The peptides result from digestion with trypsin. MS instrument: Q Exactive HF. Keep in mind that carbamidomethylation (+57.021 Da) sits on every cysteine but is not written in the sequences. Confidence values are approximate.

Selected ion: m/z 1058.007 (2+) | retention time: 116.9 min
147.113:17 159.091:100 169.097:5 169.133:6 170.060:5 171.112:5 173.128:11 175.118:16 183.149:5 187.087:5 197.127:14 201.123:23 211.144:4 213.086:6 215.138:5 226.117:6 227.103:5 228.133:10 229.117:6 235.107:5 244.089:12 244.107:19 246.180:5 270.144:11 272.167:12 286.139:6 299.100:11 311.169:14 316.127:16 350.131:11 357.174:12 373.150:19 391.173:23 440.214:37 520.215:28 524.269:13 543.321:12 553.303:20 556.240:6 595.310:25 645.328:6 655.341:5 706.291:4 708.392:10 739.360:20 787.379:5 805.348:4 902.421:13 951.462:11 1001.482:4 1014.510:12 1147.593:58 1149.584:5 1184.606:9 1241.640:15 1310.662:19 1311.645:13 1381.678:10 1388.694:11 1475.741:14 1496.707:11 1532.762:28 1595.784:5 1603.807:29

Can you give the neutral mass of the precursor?
Mass (neutral) 2113.999 Da, computed as (m/z − 1.00728) × 2.

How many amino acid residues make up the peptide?
Number of residues: 18.

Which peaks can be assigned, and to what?
147.113: y1
246.180: y2
524.269: y4
595.310: y5
708.392: y6
951.462: y8
1147.593: y10
1310.662: y11
1381.678: y12
1496.707: y13
1595.784: y14
391.173: b3
520.215: b4
805.348: b7
187.087: b2-H2O
286.139: internal VDA
311.169: internal PVN
350.131: internal DAY
357.174: internal NEI
373.150: internal GWE
440.214: internal PVNE
159.091: immonium W

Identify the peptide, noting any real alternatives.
{"FGWEVDAYPVNEIADYVK": "near certain, 99%"}